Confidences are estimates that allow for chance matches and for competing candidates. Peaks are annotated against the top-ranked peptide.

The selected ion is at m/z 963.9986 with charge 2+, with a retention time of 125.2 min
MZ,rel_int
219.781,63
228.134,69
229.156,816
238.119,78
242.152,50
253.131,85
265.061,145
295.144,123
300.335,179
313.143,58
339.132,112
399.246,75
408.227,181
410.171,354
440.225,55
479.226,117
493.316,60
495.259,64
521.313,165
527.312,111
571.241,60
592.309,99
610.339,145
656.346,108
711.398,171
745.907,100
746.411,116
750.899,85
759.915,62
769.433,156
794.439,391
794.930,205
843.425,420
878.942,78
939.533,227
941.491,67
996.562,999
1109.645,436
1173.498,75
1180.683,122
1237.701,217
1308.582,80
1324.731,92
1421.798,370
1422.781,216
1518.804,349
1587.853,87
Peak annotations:
399.246  y3 +FAR[Label:13C(6)]
527.312  y4 +Q
656.346  y5 +E
769.433  y6 +L
939.533  y8 +GL
996.562  y9 +G
1109.645  y10 +I
1180.683  y11 +A
1237.701  y12 +G
1324.731  y13 +S
1421.798  y14 +P
711.398  y14++
843.425  y16++ +PS[Phospho]
878.942  y17++ +A
242.152  b3 +AVA
745.907  y15-H3PO4++
1587.853  y16-H3PO4
794.439  y16-H3PO4++
408.227  b5-H3PO4
592.309  b7-H3PO4
228.134  int(IGG)
265.061  int(PS[Phospho])
746.411  y15-H3PO4++ iso1
Peptide: AVAPS[Phospho]PSGAIGGLLEQFAR[Label:13C(6)]
Est. probability: 0.99
Modifications: phosphorylation on S5 and a heavy SILAC label on R19 | Formula: C76[13C]6H134N23O28P | Calculated monoisotopic mass: 1925.9708 Da | Intensity explained: 57% | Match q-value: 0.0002 | From protein: Phosphatidylinositol-3,5-bisphosphate 3-phosphatase MTMR14 (MTMR14, Q8NCE2) | Position in protein: 620-638 | Measured neutral mass: 1925.983 Da | Order not fixed by the main ion series: A1-V2, P4-S5, G12-L13, F17-R19

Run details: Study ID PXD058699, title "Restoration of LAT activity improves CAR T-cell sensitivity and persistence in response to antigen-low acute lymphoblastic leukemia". The specimen is from Homo sapiens. The sample: strain: Jurkat (CD22BBz CAR clone) co-incubated with NALM6; material: cells; time: 15 min co-incubation; extract: phosphopeptides (TiO2 and Fe-NTA enrichment); fraction: high pH fraction 6. Protease used: trypsin. Fragment spectra were generated by HCD and measured on Q Exactive HF-X.